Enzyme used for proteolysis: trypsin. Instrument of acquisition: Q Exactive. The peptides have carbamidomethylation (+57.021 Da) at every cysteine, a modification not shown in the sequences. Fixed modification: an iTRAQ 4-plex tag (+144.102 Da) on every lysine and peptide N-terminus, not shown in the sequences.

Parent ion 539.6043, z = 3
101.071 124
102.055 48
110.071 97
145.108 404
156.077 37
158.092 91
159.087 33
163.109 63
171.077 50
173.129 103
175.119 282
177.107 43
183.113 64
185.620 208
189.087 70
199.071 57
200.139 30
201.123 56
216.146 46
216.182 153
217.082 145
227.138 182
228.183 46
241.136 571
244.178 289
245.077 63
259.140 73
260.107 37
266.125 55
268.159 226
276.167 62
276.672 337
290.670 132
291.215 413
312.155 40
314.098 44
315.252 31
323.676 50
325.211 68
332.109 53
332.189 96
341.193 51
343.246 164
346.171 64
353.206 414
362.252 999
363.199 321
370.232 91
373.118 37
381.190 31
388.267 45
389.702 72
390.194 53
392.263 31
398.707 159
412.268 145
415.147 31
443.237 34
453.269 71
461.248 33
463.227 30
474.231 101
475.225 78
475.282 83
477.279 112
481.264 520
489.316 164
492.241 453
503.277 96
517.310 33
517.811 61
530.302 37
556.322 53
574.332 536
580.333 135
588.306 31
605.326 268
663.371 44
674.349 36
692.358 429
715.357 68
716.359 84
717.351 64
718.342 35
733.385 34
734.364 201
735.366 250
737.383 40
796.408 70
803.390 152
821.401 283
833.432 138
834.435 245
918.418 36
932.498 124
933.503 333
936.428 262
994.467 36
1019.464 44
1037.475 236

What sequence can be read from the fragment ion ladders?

The precursor at m/z 539.6043, charge 3+, has a neutral mass of 1615.791 Da.

y-ion ladder, read starting at the C-terminus, from H2O plus a proton (19.018):
y1 175.119: +156.101 = R
y2 276.167: +101.048 = T
y3 363.199: +87.032 = S
y4 492.241: +129.042 = E
y5 605.326: +113.085 = L/I
y6 692.358: +87.032 = S
y7 821.401: +129.043 = E
y8 936.428: +115.027 = D
y9 1037.475: +101.047 = T
Gap between the last y ion and the whole peptide (MH+): 579.32 = an unread stretch

b ions: N-terminus first, starting mass one proton (1.007):
b1 216.146: +215.139 = A with the terminal +144.10
b2 353.206: +137.060 = H
b3 481.264: +128.058 = Q
b4 580.333: +99.069 = V
b6 796.408: +216.075 = possibly D + T, or E + S

The match is the peptide AHQVTDESLESTR. Its calculated mass is 1615.792 Da. The mass differences alone cannot distinguish L from I.

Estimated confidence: very high
Peak identities: 175.119 [y1], 276.167 [y2], 363.199 [y3], 492.241 [y4], 605.326 [y5], 692.358 [y6], 821.401 [y7], 936.428 [y8], 1037.475 [y9], 216.146 [b1], 353.206 [b2], 177.107 [b2++], 481.264 [b3], 241.136 [b3++], 580.333 [b4], 290.670 [b4++], 341.193 [b5++], 796.408 [b6], 398.707 [b6++], 463.227 [b7++], 158.092 [y1-NH3], 259.140 [y2-NH3], 346.171 [y3-NH3], 474.231 [y4-H2O], 674.349 [y6-H2O], 803.390 [y7-H2O], 918.418 [y8-H2O], 1019.464 [y9-H2O], 663.371 [b5-H2O], 332.189 [b5-H2O++], 389.702 [b6-H2O++], 390.194 [b6-NH3++], 994.467 [b8-H2O], 325.211 [a2], 453.269 [a3], 171.077 [int ST-H2O], 173.129 [int VT-CO], 183.113 [int VT-H2O], 189.087 [int ST], 199.071 [int TD-H2O], 201.123 [int VT], 217.082 [int TD], 245.077 [int DE], 266.125 [int HQ], 314.098 [int DES-H2O], 332.109 [int DES], 101.071 [imm(Q)], 102.055 [imm(E)], 110.071 [imm(H)], 145.108 [intact tag]